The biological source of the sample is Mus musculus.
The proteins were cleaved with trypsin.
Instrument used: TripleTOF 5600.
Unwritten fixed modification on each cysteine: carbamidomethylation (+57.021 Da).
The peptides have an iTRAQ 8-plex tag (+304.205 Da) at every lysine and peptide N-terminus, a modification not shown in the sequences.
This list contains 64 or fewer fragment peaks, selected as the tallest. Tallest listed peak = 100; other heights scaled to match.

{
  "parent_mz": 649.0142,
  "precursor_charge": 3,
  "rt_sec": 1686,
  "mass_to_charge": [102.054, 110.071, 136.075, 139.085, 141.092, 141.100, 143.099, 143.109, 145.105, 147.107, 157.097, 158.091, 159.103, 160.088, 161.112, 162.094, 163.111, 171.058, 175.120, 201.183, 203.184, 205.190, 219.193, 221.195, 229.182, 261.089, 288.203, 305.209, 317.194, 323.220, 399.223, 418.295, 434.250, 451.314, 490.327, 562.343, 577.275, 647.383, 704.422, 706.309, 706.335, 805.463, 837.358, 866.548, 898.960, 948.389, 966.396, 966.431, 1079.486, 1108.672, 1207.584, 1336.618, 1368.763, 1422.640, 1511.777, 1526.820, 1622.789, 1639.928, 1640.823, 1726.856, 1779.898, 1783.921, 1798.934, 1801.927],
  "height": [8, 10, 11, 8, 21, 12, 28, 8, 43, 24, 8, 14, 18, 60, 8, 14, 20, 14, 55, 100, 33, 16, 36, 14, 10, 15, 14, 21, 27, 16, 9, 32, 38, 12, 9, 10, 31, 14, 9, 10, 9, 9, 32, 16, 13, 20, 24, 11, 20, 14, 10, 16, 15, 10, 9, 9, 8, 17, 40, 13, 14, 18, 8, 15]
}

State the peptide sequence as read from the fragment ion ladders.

Precursor record: m/z 649.0142 | charge 3+ | neutral mass 1944.021 Da.

In the y series, reading runs from the C-terminus and begins at water plus a proton (19.018):
y1 175.120: +156.102 = R
y3 317.194: +142.074 = possibly A + A
y5 577.275: +260.081 = perhaps E + M (order unknown)
y6 706.309: +129.034 = E
y7 837.358: +131.049 = M
y8 966.396: +129.038 = E
y9 1079.486: +113.090 = L/I
y10 1511.777: +432.291 = K(+304.21)
Whole peptide (MH+) minus the last y ion: 433.25 = E with the terminal +304.21

In the b series, reading runs from the N-terminus and begins at a proton (1.007):
b1 434.250: +433.243 = E with the terminal +304.21
b2 866.548: +432.298 = K(+304.21)
b4 1108.672: +242.124 = perhaps E + L/I (order unknown)
b6 1368.763: +260.091 = perhaps E + M (order unknown)

Result: EKLEME<260.081><142.074>R, incomplete where a mass is shown. L = Leu or Ile.

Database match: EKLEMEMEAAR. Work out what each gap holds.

260.081 = ME (calculated 260.083)
142.074 = AA (calculated 142.074)
Total: 1944.027 Da calculated, 1944.021 Da from the precursor.

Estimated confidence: 99%
Assigned peaks: 102.054 (imm. E); 158.091 (y1-NH3); 159.103 (y3^2); 175.120 (y1); 305.209 (whole tag); 317.194 (y3); 434.250 (b1); 490.327 (b3^2); 577.275 (y5); 706.309 (y6); 837.358 (y7); 866.548 (b2); 948.389 (y8-H2O); 966.396 (y8); 1079.486 (y9); 1108.672 (b4); 1368.763 (b6); 1511.777 (y10)